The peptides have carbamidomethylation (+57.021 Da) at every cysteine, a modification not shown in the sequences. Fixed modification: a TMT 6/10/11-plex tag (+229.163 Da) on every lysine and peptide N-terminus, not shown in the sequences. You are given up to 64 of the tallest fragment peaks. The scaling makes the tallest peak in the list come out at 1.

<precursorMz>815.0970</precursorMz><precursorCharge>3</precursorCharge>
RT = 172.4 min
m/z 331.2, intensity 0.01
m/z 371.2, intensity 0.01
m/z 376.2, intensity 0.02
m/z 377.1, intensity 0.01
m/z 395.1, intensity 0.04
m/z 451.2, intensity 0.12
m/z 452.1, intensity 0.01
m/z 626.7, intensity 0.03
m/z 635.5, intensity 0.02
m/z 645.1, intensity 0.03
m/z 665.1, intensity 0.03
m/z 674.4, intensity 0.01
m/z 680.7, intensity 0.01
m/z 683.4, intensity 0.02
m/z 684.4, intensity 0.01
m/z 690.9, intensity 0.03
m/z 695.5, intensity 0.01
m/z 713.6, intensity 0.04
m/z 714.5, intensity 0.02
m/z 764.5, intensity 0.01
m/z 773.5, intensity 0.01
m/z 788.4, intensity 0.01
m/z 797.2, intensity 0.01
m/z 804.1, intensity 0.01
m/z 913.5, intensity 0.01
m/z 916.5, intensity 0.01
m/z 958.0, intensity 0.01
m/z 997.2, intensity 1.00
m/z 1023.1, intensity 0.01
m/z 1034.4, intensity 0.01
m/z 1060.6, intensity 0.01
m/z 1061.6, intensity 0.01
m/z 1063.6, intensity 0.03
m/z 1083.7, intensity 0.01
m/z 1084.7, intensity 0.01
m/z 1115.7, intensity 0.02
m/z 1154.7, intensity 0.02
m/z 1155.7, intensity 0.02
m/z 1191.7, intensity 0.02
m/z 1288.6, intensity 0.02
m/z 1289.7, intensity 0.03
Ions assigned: 395.1 y6(2+), 1063.6 y8, 1191.7 y9, 665.1 y10(2+), 1115.7 b9, 690.9 b11(2+), 713.6 y11-H2O(2+)
Shortlist:
- DVVMVGLGDHQFQMQLLQR - 90%
Mods: only the fixed ones
Error: -0.9 ppm
Explained intensity: 11%
Backbone bonds with an ion: 4 of 18
Organism: Homo sapiens
Measured neutral mass: 2442.269 Da
Stretches of unproven order: D1-D9, F12-Q13, M14-R19

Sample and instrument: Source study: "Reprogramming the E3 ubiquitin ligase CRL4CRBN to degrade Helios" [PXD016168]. The sample under study is from Homo sapiens. Conditions of this sample: run type: fraction series; strain: Jurkat; material: cells; health: T-cell acute lymphoblastic leukemia cell line; time: 4 hours; tmt channels: vehicle (DMSO) x3, ALV1 1 µM, ALV2 1 µM; fraction: 23. Proteins were proteolysed with trypsin. The mass spectrometer used was Orbitrap Fusion Lumos, with CID as the fragmentation method. Fragment masses are of low resolution, good to about 0.5 m/z.